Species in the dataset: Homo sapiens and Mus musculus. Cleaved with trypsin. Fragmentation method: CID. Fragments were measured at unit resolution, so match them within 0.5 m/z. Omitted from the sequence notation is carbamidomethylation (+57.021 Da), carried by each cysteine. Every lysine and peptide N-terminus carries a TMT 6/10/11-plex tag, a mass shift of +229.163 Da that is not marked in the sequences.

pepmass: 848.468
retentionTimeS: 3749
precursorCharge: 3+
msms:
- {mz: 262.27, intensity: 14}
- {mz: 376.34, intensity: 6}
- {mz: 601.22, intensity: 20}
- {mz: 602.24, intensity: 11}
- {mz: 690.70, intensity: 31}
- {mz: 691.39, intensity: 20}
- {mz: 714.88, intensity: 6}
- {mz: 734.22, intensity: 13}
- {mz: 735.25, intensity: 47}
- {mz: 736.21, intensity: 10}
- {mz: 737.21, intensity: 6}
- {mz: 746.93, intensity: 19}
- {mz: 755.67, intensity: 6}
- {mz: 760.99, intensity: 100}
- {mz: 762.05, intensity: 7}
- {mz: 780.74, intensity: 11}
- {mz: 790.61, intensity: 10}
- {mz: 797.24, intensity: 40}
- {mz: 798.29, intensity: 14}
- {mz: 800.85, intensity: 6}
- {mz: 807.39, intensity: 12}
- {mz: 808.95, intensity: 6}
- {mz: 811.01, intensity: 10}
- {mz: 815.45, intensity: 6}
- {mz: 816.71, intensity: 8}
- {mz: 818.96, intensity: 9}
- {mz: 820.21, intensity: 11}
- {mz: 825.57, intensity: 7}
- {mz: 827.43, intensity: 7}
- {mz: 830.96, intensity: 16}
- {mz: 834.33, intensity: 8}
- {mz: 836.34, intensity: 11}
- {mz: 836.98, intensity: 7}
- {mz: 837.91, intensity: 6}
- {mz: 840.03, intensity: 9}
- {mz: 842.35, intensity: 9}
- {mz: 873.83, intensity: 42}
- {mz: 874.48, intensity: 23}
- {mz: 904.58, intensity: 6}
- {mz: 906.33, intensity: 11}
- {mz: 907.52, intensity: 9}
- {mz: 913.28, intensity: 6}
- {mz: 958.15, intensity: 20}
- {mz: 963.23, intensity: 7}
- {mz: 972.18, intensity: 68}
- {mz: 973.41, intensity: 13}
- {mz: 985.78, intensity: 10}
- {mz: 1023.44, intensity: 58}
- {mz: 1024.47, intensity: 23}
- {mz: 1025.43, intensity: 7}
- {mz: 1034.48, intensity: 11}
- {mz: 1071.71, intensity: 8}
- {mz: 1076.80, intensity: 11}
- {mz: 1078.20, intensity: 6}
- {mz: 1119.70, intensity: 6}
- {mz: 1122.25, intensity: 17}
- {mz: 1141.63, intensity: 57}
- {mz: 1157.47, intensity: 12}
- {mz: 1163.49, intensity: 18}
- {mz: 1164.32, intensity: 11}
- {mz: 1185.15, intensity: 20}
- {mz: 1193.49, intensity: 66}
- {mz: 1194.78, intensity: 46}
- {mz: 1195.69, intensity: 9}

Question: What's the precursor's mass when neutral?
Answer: By the relation M = (m/z − 1.00728) × 3, M is 2542.382 Da.

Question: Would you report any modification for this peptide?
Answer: No, none.

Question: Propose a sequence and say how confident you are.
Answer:
1) ATGNYAVQEKPEPVPLESR (99%)

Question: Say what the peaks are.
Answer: 601.22 [y5], 690.70 [y10^2], 714.88 [y17^3], 760.99 [b10^2], 797.24 [y7], 798.29 [y7 iso1], 807.39 [b6], 842.35 [prec-H2O^3], 873.83 [b12^2], 904.58 [y14^2], 906.33 [b7], 972.18 [b14^2], 1023.44 [y9], 1024.47 [y9 iso1], 1034.48 [b8], 1071.71 [y17^2], 1122.25 [y18^2], 1141.63 [b17^2], 1163.49 [b9], 1164.32 [b9 iso1], 1185.15 [b18^2]

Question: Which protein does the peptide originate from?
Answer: Nucleus accumbens-associated protein 2 (Nacc2, Q9DCM7, Mus musculus), residues 288 to 306.

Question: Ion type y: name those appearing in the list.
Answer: y5, y7, y9, y10, y14, y17 and y18.

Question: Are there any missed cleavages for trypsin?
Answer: No site was missed.

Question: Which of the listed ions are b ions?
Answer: b6, b7, b8, b9, b10, b12, b14, b17 and b18.